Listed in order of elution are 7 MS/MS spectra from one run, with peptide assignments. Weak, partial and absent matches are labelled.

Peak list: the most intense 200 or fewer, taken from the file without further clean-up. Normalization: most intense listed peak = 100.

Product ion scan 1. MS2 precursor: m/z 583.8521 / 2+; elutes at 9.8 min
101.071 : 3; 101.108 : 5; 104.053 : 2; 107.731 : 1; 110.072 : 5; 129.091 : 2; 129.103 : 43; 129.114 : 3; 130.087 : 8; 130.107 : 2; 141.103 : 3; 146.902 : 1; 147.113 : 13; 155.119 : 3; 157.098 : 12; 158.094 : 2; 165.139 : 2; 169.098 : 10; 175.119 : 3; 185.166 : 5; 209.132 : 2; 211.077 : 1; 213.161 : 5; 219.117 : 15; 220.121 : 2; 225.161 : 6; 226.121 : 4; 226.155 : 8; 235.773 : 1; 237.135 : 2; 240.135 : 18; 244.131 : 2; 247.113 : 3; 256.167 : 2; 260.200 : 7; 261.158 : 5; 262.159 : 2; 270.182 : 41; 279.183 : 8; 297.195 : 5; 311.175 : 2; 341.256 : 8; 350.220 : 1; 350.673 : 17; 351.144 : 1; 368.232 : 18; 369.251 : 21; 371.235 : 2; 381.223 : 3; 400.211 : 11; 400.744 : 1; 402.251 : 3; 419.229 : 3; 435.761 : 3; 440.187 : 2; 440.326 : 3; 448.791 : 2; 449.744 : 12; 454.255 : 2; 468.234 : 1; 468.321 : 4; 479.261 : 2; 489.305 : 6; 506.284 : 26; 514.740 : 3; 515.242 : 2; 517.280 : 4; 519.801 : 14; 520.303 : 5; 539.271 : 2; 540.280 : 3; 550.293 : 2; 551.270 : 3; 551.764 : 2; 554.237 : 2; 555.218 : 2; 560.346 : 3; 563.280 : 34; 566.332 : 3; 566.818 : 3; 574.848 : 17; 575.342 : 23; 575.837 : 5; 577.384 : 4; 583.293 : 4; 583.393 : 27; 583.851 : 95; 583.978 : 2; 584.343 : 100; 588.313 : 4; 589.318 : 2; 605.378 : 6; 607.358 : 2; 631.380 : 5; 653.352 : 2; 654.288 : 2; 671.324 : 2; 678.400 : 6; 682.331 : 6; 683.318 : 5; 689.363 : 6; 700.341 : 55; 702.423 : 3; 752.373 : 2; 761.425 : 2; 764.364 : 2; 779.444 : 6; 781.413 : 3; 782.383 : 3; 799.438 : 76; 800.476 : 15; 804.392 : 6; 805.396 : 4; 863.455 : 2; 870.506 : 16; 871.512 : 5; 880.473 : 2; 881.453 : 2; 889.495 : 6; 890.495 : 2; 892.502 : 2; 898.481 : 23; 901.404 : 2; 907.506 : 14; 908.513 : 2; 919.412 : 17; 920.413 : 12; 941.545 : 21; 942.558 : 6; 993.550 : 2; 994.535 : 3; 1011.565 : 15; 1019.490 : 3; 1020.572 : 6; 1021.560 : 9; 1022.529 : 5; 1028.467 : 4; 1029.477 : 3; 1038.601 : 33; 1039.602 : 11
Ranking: no peptide assigned
A peptide near this m/z would explain some peaks: GVLVVHGSSANK [z=2] - y1 147.11, b2 157.10, b3 270.18, b4 369.25, b5 468.32, y6 563.28, b6 605.38, y7 700.34, b10 907.51

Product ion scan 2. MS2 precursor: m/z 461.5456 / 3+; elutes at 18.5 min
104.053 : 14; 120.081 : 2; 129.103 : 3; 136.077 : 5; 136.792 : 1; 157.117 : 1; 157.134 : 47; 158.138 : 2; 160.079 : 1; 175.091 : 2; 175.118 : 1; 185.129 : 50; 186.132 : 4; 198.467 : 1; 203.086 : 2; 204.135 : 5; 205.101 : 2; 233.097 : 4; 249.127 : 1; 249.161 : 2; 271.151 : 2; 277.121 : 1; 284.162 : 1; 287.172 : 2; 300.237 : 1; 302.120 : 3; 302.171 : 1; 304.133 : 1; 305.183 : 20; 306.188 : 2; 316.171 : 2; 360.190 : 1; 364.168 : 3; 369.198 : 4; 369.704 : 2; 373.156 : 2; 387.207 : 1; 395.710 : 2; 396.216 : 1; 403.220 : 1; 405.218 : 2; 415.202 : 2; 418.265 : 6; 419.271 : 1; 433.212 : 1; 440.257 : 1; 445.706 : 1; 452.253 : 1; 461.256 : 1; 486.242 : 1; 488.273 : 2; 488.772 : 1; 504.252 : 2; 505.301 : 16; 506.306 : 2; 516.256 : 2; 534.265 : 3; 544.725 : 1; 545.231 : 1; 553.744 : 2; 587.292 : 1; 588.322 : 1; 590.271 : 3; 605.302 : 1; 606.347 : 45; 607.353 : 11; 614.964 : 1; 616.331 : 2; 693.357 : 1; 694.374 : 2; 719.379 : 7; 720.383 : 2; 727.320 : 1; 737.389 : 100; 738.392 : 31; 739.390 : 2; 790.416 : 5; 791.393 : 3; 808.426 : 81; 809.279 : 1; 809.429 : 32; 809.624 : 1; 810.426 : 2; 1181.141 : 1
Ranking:
- YIESYHNWDR 25%
- other 75%
Annotation:
136.08,imm(Y)
175.12,y1
249.16,a2
364.17,y5^2
445.71,y6^2
544.73,y8-18^2
545.23,y8-18^2+i
553.74,y8^2
590.27,y4
727.32,y5
Another precursor seems to contribute: IAMTSITGK [z=2] - b2 185.13, y2 204.14, y3 305.18, b3 316.17, y4 418.27, b5 504.25, y5 505.30, y6 606.35, y7 737.39, y8 808.43

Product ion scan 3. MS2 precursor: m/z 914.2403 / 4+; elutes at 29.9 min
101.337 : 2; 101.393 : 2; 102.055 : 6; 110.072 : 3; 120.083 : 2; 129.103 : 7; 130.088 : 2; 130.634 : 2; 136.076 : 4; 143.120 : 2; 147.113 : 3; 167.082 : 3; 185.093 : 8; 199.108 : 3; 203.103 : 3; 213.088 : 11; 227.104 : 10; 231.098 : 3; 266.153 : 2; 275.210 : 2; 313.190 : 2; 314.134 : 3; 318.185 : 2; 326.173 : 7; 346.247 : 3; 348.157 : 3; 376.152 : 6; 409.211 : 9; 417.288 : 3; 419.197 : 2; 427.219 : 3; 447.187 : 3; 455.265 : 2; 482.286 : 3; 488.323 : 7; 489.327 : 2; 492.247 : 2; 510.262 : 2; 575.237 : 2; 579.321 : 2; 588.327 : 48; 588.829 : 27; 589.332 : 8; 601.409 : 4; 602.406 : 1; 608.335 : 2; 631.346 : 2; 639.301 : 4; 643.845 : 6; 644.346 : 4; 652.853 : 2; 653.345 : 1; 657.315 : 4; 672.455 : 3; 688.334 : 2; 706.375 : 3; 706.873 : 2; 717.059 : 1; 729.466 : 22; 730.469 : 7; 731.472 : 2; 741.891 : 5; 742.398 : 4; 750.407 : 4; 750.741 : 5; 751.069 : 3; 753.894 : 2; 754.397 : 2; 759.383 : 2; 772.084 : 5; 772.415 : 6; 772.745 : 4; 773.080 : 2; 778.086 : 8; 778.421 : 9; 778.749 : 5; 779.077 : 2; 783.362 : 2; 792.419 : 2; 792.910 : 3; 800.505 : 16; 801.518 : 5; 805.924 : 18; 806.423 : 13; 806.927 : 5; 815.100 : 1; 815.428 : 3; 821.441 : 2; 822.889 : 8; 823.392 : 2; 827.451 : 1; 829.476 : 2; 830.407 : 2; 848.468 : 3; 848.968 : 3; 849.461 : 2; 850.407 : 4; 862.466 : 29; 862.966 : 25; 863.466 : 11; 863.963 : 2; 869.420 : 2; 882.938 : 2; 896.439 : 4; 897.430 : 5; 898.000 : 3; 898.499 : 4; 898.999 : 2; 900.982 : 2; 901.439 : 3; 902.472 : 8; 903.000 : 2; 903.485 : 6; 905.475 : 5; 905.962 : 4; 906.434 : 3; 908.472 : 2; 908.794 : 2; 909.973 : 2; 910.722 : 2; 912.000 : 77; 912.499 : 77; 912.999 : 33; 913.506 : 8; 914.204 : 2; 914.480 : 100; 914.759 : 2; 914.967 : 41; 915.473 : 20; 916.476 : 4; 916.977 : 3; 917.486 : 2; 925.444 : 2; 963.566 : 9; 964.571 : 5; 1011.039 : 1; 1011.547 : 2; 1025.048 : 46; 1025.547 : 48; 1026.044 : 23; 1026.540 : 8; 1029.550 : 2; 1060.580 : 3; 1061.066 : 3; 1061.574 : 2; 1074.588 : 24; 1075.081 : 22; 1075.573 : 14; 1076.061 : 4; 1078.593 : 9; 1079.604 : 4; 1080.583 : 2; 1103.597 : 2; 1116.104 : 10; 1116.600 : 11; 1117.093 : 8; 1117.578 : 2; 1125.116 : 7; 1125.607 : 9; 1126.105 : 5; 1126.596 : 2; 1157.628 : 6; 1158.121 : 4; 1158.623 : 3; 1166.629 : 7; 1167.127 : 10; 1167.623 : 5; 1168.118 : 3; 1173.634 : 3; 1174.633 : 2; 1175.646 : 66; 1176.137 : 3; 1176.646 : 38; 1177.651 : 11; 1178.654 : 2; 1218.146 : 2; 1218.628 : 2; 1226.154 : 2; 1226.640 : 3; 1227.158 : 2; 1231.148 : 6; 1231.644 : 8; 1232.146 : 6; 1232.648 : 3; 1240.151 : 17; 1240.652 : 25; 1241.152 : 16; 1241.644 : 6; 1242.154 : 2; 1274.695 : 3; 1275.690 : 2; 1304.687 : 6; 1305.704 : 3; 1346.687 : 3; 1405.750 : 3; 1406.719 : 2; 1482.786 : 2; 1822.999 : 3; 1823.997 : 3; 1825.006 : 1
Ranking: unidentified

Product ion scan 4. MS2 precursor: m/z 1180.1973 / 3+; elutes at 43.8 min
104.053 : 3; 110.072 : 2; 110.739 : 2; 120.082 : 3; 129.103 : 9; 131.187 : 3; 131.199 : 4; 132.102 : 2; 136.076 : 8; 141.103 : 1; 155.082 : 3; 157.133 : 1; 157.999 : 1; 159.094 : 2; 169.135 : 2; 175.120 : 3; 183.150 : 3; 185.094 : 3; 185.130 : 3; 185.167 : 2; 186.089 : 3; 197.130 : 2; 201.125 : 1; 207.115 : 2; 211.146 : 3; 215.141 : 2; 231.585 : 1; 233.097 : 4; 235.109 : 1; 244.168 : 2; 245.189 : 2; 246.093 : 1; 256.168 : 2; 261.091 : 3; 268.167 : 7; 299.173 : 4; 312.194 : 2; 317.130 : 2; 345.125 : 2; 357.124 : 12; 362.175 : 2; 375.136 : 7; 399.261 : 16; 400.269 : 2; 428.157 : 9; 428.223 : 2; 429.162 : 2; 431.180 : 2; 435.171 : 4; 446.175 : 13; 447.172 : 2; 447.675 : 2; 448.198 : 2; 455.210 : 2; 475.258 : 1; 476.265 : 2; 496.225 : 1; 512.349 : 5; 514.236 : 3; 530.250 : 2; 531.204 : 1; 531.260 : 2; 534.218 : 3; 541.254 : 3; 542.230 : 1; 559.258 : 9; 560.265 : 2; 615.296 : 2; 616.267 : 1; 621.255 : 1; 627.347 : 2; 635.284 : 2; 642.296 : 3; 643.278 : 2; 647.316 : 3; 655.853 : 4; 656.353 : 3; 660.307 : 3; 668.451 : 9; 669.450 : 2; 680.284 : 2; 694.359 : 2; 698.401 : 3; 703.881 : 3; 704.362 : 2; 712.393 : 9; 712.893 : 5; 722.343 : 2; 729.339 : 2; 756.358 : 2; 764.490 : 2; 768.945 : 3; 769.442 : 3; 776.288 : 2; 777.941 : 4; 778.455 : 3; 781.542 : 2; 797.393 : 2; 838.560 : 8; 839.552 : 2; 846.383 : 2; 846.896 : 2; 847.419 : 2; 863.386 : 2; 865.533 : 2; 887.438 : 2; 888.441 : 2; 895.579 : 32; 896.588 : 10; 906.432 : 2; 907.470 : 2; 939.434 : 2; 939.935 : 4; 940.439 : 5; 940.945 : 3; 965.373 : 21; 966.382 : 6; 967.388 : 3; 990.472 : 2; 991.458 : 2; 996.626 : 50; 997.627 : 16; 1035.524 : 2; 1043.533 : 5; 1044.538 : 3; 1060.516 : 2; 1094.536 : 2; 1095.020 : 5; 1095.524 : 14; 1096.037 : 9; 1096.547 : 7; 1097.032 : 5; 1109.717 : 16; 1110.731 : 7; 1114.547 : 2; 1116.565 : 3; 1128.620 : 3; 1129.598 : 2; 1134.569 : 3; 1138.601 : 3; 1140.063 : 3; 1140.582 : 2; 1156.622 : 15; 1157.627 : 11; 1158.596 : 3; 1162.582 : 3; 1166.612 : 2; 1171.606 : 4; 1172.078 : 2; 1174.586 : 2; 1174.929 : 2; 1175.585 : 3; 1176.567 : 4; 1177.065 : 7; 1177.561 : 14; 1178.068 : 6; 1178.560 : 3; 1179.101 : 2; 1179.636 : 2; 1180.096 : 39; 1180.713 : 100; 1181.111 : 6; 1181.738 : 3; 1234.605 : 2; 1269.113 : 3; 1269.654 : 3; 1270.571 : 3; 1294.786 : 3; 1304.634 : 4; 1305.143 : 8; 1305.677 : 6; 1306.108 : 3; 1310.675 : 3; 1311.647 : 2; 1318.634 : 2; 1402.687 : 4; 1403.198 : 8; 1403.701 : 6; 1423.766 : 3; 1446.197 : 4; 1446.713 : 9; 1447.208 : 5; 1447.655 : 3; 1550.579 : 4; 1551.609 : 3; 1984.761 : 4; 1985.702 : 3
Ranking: no reliable match

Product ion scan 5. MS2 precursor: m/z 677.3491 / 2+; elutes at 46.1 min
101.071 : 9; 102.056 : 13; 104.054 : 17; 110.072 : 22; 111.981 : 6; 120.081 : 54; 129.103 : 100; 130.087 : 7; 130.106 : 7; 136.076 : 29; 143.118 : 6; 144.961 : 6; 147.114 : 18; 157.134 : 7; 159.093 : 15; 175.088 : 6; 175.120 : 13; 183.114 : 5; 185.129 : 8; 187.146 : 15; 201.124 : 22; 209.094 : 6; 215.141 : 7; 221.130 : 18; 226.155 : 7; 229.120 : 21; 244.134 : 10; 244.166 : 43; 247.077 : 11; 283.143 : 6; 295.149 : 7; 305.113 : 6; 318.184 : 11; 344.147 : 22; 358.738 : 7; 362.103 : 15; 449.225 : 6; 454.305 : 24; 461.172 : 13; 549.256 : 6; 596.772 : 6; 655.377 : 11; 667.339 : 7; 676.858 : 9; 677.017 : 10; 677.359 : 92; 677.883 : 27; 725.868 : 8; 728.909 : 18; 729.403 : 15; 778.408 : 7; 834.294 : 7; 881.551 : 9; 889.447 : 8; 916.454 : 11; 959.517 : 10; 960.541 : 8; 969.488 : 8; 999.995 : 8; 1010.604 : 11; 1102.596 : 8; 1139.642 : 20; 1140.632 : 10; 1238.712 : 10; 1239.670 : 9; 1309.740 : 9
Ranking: no reliable match

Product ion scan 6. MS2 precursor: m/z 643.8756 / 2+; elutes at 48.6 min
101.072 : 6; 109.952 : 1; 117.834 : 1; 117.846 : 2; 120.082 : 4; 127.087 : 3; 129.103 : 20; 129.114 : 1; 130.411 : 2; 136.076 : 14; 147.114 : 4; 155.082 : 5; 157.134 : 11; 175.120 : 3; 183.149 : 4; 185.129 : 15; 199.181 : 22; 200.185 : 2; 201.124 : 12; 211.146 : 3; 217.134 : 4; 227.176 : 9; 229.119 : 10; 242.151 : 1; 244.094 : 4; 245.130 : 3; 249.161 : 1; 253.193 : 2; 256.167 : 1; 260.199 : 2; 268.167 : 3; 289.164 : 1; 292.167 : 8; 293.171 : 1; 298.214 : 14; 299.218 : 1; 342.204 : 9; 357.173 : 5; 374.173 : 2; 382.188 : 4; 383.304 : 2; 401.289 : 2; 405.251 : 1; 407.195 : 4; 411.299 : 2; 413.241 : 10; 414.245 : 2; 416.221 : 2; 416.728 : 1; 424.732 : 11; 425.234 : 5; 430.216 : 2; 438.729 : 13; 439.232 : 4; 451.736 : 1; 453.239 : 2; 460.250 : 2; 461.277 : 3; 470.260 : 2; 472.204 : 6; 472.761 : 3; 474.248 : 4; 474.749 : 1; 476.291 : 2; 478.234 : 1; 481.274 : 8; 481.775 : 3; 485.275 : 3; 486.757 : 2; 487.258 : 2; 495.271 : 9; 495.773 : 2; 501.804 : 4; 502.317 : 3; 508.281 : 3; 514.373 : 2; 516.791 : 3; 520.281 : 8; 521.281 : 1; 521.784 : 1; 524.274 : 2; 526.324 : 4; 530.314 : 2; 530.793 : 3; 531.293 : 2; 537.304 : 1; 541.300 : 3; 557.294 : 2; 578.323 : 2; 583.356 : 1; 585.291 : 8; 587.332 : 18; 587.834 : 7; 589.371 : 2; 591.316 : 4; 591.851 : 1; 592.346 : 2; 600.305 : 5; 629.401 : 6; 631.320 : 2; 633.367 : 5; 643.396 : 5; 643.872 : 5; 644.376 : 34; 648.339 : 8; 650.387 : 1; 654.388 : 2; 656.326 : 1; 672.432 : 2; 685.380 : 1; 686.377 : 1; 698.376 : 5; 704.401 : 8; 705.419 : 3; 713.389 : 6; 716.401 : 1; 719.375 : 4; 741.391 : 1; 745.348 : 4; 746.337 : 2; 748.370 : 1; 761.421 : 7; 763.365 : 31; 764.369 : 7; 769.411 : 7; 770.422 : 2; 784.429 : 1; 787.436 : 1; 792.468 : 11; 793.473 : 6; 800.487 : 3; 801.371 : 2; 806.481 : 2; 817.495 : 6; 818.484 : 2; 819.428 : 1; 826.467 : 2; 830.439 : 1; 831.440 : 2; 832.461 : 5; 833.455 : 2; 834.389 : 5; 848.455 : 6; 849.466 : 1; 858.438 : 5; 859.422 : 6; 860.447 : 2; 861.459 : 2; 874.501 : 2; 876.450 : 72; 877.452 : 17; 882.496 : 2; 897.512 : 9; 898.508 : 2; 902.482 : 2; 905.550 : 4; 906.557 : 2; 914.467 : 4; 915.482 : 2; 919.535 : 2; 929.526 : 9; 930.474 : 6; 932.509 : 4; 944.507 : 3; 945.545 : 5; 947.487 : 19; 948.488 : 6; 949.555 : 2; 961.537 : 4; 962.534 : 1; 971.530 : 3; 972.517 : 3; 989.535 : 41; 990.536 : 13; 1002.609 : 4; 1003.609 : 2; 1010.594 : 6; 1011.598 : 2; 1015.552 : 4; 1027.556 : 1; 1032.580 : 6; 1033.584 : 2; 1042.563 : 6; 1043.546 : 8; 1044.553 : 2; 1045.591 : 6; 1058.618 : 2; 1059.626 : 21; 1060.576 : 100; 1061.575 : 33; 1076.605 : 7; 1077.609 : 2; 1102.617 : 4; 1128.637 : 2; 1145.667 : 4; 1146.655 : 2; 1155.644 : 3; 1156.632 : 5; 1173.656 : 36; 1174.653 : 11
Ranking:
- LLLAISTDK[Acetyl]DR 85%
- other 15%
Modifications: acetylation on K9 | Theoretical neutral mass: 1285.7242 Da | Matched intensity: 45% | Organism: Methanococcus maripaludis
Annotation:
129.11,imm(R)
157.13,internal-LA-28
175.12,y1
185.13,internal-LA
199.18,a2
200.19,a2+i
201.12,internal-IS
227.18,b2
298.21,internal-LLA
299.22,internal-LLA+i
382.19,y6^2
383.30,a4
411.30,b4
430.22,y7-17^2
438.73,y7^2
439.23,y7^2+i
460.25,y3
474.25,y8^2
474.75,y8^2+i
521.78,y9-18^2
530.79,y9^2
531.29,y9^2+i
578.32,y10-18^2
587.33,y10^2
587.83,y10^2+i
643.87,p^2
745.35,y6-18
746.34,y6-17
763.37,y6
764.37,y6+i
858.44,y7-18
859.42,y7-17
876.45,y7
877.45,y7+i
947.49,y8
948.49,y8+i
1042.56,y9-18
1043.55,y9-17
1044.55,y9-17+i
1060.58,y9
1061.58,y9+i
1155.64,y10-18
1156.63,y10-17
1173.66,y10
1174.65,y10+i
Another precursor seems to contribute: LIGPLYDLLLR [z=2] - y3 401.29, y4 514.37, y5 629.40, y6 792.47, y7 905.55, y8 1002.61, y9 1059.63

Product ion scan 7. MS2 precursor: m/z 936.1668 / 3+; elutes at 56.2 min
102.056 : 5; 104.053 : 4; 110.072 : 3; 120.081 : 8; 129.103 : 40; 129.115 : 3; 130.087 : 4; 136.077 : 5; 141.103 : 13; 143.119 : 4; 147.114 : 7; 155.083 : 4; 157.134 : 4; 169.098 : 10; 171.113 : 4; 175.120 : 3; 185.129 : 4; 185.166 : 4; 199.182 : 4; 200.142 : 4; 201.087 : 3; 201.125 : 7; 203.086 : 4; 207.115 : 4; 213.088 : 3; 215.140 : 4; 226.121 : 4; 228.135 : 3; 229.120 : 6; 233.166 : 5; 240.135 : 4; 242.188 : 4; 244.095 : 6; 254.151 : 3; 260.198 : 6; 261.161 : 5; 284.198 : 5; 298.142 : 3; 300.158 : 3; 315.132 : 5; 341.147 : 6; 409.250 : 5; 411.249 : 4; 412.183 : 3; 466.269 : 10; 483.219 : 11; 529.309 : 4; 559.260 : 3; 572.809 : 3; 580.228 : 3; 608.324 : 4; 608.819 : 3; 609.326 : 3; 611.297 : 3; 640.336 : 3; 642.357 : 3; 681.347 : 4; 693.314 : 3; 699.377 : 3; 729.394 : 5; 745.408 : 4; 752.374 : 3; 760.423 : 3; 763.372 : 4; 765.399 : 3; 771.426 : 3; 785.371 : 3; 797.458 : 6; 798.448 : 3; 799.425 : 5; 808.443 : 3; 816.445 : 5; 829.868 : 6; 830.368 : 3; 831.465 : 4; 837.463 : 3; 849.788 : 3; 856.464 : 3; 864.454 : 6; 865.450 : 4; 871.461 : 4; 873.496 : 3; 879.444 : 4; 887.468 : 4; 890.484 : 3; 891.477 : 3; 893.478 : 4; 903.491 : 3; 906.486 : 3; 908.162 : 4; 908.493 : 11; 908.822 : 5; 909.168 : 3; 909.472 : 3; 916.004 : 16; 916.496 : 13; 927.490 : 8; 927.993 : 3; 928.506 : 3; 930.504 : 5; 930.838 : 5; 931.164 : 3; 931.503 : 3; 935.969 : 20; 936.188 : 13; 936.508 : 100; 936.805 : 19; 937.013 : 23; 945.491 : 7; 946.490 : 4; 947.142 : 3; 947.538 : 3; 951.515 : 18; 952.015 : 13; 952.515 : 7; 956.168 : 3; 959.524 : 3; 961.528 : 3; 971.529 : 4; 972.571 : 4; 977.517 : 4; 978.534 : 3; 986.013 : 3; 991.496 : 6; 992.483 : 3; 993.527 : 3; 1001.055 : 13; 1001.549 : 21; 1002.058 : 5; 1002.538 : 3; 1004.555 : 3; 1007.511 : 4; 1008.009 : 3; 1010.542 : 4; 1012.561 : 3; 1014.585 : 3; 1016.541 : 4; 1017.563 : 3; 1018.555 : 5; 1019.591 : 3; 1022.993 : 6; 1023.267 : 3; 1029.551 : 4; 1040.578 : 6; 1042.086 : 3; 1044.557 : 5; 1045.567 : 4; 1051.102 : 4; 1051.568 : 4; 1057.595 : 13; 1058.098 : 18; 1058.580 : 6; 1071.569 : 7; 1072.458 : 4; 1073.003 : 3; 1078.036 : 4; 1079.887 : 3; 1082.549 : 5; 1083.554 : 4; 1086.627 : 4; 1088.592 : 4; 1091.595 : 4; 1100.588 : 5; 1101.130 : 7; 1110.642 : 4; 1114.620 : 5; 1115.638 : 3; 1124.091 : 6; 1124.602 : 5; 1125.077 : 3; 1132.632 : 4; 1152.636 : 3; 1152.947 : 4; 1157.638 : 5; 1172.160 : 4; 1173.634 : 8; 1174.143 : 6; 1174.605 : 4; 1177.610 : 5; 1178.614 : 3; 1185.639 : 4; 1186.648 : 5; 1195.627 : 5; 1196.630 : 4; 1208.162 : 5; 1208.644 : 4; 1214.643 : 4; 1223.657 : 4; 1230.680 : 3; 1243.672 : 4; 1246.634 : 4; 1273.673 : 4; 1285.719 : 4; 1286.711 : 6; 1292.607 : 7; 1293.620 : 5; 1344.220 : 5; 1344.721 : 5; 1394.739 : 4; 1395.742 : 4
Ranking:
- SFETDIIVAGTGLAAYAAAIAAAERTPR 90%
Modifications: none | Theoretical neutral mass: 2805.4661 Da | Matched intensity: 17% | Organism: Nitratidesulfovibrio vulgaris
Annotation:
102.06,imm(E)
120.08,imm(F)
129.12,imm(R)
136.08,imm(Y)
175.12,y1
207.12,a2
580.23,b5
693.31,b6
729.39,y6
808.44,y16^2
871.46,y8
887.47,y18^2
916.00,y19^2
930.50,p-17^3
930.84,p-17^3+i
951.52,y20^2
952.02,y20^2+i
952.52,y20^2+2i
1001.06,y21^2
1001.55,y21^2+i
1002.06,y21^2+2i
1057.60,y22^2
1058.10,y22^2+i
1208.64,b25-18^2
1286.71,y26^2

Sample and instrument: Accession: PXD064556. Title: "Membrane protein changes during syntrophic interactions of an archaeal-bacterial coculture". The study covers Nitratidesulfovibrio vulgaris str. Hildenborough and Methanococcus maripaludis S2. The sample: material: whole cells; medium: CCMA medium, anaerobic, 37 °C; time: stationary phase. The protease here was trypsin. How were the spectra acquired? On Orbitrap Exploris 480, using HCD.